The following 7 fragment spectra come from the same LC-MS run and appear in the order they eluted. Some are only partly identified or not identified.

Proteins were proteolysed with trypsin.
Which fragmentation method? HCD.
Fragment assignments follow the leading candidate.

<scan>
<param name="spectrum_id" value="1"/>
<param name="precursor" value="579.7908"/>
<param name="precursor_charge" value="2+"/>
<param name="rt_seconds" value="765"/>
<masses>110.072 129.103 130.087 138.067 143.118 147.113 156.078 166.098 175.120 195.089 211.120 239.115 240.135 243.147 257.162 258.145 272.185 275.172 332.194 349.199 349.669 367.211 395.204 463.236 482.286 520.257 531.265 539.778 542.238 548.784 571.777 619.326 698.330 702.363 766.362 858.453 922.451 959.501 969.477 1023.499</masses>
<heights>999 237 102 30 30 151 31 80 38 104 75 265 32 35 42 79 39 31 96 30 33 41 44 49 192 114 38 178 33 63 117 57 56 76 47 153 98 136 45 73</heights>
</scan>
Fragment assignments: 147.11 is y1+ +K, 275.17 is y2+ +Q, 332.19 is y3+ +G, 463.24 is y4+ +M, 520.26 is y5+ +G, 239.12 is b2+ +HT, 395.20 is b4+ +GV, 129.10 is y1-H2O+, 130.09 is y1-NH3+, 257.16 is y2-H2O+, 258.15 is y2-NH3+, 211.12 is a2+, 367.21 is a4+, 110.07 is Imm-H
Peptide candidates: {"HTGVMLGMGQK": "98%"}
Chemical formula: C48H83N15O14S2
Theoretical neutral mass: 1157.5685 Da
Error: -1.3 ppm
Bond coverage: 7 of 10
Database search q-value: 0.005
Stretches of unproven order: H1-T2, G3-V4, M5-L6

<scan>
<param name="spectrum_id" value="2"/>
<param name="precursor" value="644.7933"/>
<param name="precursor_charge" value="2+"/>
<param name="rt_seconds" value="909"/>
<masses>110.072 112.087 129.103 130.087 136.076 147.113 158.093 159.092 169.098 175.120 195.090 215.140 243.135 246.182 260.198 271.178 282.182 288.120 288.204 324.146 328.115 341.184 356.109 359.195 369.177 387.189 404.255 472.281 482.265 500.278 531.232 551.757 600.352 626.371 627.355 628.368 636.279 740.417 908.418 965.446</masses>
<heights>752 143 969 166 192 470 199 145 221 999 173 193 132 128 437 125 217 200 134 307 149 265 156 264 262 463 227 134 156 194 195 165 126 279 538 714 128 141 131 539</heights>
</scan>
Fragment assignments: 175.12 is y1+ +R, 908.42 is y7+, 965.45 is y8+ +G, 551.76 is y9++ +H, 324.15 is b2+ +WH, 158.09 is y1-NH3+, 636.28 is precursor-NH3++, 110.07 is Imm-H, 112.09 is Imm-R-NH3, 136.08 is Imm-Y, 159.09 is Imm-W
Peptide candidates: {"WHGYINNNDR": "75%", "another sequence or form": "25%"}

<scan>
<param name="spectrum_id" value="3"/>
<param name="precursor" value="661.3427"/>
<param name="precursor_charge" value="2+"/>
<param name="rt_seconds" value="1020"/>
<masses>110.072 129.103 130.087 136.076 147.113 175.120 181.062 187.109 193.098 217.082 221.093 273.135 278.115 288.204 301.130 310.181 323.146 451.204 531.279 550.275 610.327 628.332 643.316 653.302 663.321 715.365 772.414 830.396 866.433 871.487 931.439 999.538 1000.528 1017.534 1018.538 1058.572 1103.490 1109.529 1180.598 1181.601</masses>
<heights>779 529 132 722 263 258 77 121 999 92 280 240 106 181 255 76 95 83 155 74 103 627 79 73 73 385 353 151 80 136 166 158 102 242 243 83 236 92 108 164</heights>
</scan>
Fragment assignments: 175.12 is y1+ +R, 772.41 is y6+, 871.49 is y7+ +V, 999.54 is y8+ +Q, 323.15 is b4+, 451.20 is b5+ +Q, 550.28 is b6+ +V, 110.07 is Imm-H
Peptide candidates: {"GAGHQVPQFQPR": "80%", "another sequence or form": "20%"}

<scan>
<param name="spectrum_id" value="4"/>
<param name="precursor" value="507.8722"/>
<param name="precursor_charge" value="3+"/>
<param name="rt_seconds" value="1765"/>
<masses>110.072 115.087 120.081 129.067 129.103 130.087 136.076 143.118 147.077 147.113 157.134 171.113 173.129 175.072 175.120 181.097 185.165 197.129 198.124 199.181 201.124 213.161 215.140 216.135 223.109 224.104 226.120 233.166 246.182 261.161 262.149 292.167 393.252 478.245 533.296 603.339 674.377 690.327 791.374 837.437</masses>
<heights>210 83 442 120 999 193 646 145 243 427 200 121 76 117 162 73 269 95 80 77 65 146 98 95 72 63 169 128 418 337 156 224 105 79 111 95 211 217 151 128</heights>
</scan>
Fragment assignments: none
Peptide candidates: no reliable match

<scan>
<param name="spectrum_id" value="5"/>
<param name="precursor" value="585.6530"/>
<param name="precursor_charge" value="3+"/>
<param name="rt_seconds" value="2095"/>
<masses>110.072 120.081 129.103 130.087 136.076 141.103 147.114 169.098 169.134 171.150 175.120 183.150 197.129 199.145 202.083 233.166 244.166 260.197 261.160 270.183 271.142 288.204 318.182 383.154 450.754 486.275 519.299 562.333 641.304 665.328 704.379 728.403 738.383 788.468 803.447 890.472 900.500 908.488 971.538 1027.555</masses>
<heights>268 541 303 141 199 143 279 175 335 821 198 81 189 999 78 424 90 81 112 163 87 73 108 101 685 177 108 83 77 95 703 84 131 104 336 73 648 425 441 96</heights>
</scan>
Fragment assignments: 147.11 is y1+ +K, 728.40 is b6+, 1027.56 is b9+ +ALD, 129.10 is y1-H2O+, 130.09 is y1-NH3+, 110.07 is Imm-H, 136.08 is Imm-Y
Peptide candidates: {"RITVEEALDHPYLAK": "50%", "another sequence or form": "50%"}
Further peaks fit a co-eluting peptide: VVAPVGQMQLK (2+), giving 199.15 is b2+, 260.20 is y2+, 270.18 is b3+, 519.30 is y4+, 704.38 is y6+, 803.45 is y7+, 900.50 is y8+, 971.54 is y9+

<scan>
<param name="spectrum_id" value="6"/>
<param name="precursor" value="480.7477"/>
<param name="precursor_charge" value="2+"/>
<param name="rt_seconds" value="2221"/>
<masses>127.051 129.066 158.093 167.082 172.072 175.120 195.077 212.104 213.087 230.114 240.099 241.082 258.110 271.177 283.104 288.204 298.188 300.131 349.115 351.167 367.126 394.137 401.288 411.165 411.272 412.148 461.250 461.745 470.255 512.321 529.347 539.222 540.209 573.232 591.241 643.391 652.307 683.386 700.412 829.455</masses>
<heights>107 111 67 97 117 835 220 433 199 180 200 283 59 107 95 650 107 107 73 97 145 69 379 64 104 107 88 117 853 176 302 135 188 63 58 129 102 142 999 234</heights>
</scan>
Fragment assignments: 175.12 is y1+ +R, 288.20 is y2+ +I, 401.29 is y3+ +I, 529.35 is y4+ +Q, 700.41 is y6+ +NG, 158.09 is y1-NH3+, 271.18 is y2-NH3+, 512.32 is y4-NH3+, 683.39 is y6-NH3+, 172.07 is internal NG, 300.13 is internal NGQ
Peptide candidates: {"EMNGQIIR": "90%"}
Chemical formula: C39H69N13O13S
Theoretical neutral mass: 959.4859 Da
Error: -5.2 ppm
Bond coverage: 5 of 7
Stretches of unproven order: E1-M2, N3-G4

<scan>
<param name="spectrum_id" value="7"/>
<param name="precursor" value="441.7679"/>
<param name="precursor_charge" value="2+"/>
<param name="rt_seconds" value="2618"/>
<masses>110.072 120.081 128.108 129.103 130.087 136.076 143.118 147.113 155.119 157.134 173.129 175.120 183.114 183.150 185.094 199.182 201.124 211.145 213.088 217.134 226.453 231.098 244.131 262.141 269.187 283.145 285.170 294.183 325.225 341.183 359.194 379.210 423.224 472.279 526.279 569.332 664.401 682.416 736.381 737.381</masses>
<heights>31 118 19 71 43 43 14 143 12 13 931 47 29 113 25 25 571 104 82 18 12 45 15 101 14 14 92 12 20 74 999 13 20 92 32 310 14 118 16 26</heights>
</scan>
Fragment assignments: 147.11 is y1+ +K, 262.14 is y2+ +D, 359.19 is y3+ +P, 472.28 is y4+ +L, 569.33 is y5+ +P, 285.17 is y5++, 682.42 is y6+ +L, 201.12 is b2+ +SL, 129.10 is y1-H2O+, 130.09 is y1-NH3+, 244.13 is y2-H2O+, 341.18 is y3-H2O+, 664.40 is y6-H2O+, 183.11 is b2-H2O+, 173.13 is a2+, 183.15 is internal LP-CO, 185.09 is internal PD-CO, 211.15 is internal LP, 213.09 is internal PD, 423.22 is internal PLPD
Peptide candidates: {"SLLPLPDK": "95%"}
Chemical formula: C41H71N9O12
Theoretical neutral mass: 881.5222 Da
Error: -1.1 ppm
Bond coverage: 6 of 7
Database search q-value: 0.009
Stretches of unproven order: S1-L2